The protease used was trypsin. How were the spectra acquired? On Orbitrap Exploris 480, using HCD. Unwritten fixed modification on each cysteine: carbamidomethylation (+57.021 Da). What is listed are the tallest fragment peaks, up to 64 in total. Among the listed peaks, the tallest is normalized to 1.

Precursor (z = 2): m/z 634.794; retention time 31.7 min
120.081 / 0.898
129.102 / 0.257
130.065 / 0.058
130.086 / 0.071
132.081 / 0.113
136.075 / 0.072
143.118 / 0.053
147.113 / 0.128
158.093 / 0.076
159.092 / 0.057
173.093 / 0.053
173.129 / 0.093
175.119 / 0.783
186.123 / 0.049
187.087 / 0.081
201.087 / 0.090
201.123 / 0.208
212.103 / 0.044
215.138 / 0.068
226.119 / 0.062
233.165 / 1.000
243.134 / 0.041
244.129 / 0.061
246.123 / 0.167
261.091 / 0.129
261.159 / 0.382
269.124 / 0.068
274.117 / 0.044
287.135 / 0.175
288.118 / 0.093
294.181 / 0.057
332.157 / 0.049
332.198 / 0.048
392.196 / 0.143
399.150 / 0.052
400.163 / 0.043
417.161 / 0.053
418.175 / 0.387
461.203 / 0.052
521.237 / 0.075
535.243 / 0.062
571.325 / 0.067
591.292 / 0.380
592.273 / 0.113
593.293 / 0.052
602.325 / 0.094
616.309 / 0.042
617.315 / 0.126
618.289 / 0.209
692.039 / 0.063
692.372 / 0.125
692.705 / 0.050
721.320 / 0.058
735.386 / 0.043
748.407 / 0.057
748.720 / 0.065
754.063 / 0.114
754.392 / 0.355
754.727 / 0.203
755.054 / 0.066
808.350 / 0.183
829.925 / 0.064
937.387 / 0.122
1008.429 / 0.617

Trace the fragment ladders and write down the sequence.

Precursor neutral mass is 1267.573 Da (m/z 634.794, charge state 2+).

The y ions, taken from the C-terminus, build up from water plus a proton (19.018):
y1 147.113: +128.095 = K
y3 392.196: +245.083 = a gap (could be M + N, in either order)
y4 521.237: +129.041 = E
y5 592.273: +71.036 = A
y6 721.320: +129.047 = E
y7 808.350: +87.030 = S
y8 937.387: +129.037 = E
Step from the final y ion to the whole peptide (MH+): 331.19 = a gap (residues unknown)

b ions in order from the N-terminus, measured from a proton (1.007):
b2 261.159: +260.152 = a gap (could be F + L/I, in either order)
b3 332.198: +71.039 = A
b 1008.429: +676.231 = a gap (residues unknown)
Taking water and the last b ion from MH+ leaves 242.14 = a gap (could be E + L/I, or K + N, in either order)

The complement of y 392.196 lies 131.04 from b 1008.429: M
The complement of y 147.113 lies 114.05 from b 1008.429: N

Partial sequence: [gap 260.152]AESEAEMNK.

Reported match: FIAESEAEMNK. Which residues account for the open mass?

- FI: calculated 260.152, observed 260.152
Whole peptide: calculated 1267.575 Da, measured 1267.573.

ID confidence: 0.99
Interpreted peaks: 147.113: y_1, 392.196: y_3, 521.237: y_4, 592.273: y_5, 721.320: y_6, 808.350: y_7, 937.387: y_8, 261.159: b_2, 332.198: b_3, 1008.429: b_9, 129.102: y_1-H2O, 130.086: y_1-NH3, 244.129: y_2-NH3, 233.165: a_2, 288.118: int AES, 417.161: int AESE, 120.081: immonium F